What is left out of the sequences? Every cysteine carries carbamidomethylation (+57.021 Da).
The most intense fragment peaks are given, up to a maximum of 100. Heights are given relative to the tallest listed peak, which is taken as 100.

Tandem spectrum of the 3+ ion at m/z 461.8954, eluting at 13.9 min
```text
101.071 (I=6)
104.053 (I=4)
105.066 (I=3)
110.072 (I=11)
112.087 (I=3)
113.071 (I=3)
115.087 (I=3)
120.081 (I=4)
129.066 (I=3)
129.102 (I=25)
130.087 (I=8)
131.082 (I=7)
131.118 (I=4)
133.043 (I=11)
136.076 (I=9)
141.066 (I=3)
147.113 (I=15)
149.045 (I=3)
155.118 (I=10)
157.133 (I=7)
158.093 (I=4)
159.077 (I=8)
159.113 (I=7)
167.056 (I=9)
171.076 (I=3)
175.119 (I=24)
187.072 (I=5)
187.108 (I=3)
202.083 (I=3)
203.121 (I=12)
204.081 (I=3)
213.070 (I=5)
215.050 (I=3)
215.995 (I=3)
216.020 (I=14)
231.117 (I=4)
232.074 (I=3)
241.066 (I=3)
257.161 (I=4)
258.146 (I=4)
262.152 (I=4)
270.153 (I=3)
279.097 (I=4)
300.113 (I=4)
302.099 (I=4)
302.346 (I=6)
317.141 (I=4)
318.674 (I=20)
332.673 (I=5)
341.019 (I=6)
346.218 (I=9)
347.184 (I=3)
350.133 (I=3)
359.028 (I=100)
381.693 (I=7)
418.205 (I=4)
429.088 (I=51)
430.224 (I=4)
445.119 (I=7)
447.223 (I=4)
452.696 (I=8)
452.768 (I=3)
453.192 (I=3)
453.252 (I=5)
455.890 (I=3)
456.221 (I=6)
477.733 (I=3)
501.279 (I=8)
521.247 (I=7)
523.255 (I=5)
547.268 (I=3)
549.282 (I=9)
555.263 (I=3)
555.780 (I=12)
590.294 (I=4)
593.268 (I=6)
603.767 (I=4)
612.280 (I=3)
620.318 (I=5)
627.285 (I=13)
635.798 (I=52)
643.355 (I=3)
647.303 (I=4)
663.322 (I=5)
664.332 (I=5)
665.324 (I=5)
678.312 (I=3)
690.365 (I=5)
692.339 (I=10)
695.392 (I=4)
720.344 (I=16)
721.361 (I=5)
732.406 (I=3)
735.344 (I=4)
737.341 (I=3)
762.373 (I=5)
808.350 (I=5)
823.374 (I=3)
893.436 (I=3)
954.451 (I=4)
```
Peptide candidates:
  ICRPHGNSGMVR, confident
Mods: only the fixed ones | Intensity explained: 31% | Protein match: LSU ribosomal protein L35AE (QR46_0370, A0A132NZZ2) | Residues: 65-76 | Measured neutral mass: 1382.664 Da
Fragment assignments: 104.053 [Imm-M] | 110.072 [Imm-H] | 112.087 [Imm-R-NH3] | 133.043 [Imm-C(cam)] | 158.093 [y1-NH3] | 175.119 [y1] | 203.121 [y3++] | 257.161 [y2-NH3] | 332.673 [b5++] | 418.205 [b7++] | 430.224 [b3] | 455.890 [parent-H2O+++] | 456.221 [parent-NH3+++] | 477.733 [y9++] | 547.268 [y10-NH3++] | 549.282 [y5] | 555.780 [y10++] | 627.285 [y11-NH3++] | 635.798 [y11++] | 647.303 [b5-NH3] | 663.322 [y6] | 664.332 [b5] | 692.339 [parent++] | 720.344 [y7] | 721.361 [b6] | 954.451 [y9]

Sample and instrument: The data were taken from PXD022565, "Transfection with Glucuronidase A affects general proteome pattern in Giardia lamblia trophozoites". Species: Giardia duodenalis assemblage B. Conditions of this sample: strain: WBC6; material: trophozoites; genotype: wild type (untransfected); medium: modified TYI-S-33. The protease here was trypsin. How were the spectra acquired? On Q Exactive HF, using HCD.